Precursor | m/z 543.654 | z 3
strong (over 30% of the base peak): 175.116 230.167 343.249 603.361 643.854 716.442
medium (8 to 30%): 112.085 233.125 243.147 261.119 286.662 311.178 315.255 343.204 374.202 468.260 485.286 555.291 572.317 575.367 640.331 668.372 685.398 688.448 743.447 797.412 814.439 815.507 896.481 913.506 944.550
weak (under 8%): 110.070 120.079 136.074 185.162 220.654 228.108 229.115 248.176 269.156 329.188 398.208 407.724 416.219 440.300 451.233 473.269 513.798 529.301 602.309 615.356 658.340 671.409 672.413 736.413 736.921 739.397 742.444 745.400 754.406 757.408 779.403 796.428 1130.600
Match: (tmt)-LPYLVELSPGRR [0.99]
Modifications: a TMT 6/10/11-plex tag on the N-terminus
Formula: C72[13C]4H126N19[15N]O19
Calculated mass: 1627.9613 Da
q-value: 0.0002
Protein match: Afadin (Afdn, Q9QZQ1)
Location: 384-395
Organism: Mus musculus
Measured neutral mass: 1627.940 Da
Residues the ladder does not order: P9-R11
Identified fragments: {"112.085": "imm R-NH3", "136.074": "imm Y", "175.116": "y1", "229.115": "VE internal", "230.167": "cleaved tag", "233.125": "PY-CO internal", "243.147": "y4 2+", "261.119": "PY internal", "286.662": "y5 2+", "311.178": "PGR internal", "315.255": "a1", "343.204": "y6 2+", "343.249": "b1", "374.202": "PYL internal", "398.208": "SPGR internal", "407.724": "y7 2+", "440.300": "b2", "468.260": "y4-NH3", "473.269": "PYLV internal", "485.286": "y4", "513.798": "y9 2+", "555.291": "y5-NH3", "572.317": "y5", "575.367": "a3", "602.309": "PYLVE internal", "603.361": "b3", "643.854": "y11 2+", "668.372": "y6-NH3", "685.398": "y6", "688.448": "a4", "716.442": "b4", "796.428": "y7-H2O", "797.412": "y7-NH3", "814.439": "y7", "815.507": "b5", "896.481": "y8-NH3", "913.506": "y8", "944.550": "b6"}

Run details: Sample: Mus musculus. Sample details: run type: fraction series; material: striatum; mixed conditions: vehicle + L-dopa and sitagliptin + L-dopa; fraction: fraction 05. The proteins had been digested by trypsin. Fragmentation: HCD; instrument: Orbitrap Exploris 240.